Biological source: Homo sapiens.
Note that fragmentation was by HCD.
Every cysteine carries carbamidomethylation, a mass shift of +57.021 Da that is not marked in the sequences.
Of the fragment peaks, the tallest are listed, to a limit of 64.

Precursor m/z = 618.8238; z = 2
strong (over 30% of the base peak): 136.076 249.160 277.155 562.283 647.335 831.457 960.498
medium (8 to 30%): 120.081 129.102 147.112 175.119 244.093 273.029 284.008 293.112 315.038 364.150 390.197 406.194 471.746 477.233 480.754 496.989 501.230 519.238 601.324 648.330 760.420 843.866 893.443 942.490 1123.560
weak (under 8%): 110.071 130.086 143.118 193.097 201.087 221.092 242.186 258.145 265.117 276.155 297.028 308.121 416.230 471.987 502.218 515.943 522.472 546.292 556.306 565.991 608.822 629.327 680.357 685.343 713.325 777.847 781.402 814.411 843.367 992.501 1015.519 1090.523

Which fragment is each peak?
147.112 -> y1, 276.155 -> y2, 390.197 -> y3, 519.238 -> y4, 647.335 -> y5, 760.420 -> y6, 831.457 -> y7, 416.230 -> y7^2, 960.498 -> y8, 480.754 -> y8^2, 1123.560 -> y9, 562.283 -> y9^2, 277.155 -> b2, 406.194 -> b3, 477.233 -> b4, 129.102 -> y1-18, 130.086 -> y1-17, 258.145 -> y2-18, 501.230 -> y4-18, 502.218 -> y4-17, 629.327 -> y5-18, 942.490 -> y8-18, 471.746 -> y8-18^2, 249.160 -> a2, 201.087 -> internal-EA, 242.186 -> internal-LK, 244.093 -> internal-EN, 265.117 -> internal-YE-28, 293.112 -> internal-YE, 364.150 -> internal-YEA, 136.076 -> Y immonium

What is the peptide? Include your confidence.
{"LYEALKENEK": "99%"}

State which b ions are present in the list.
b2, b3 and b4.

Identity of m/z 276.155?
The peak at m/z 276.155 belongs to y2, i.e. the last 2 residues (EK), charge 1+.

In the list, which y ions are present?
y1, y2, y3, y4, y5, y6, y7, y8 and y9.

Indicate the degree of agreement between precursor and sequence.
The error is -5.4 ppm relative to the theoretical m/z of 618.8272.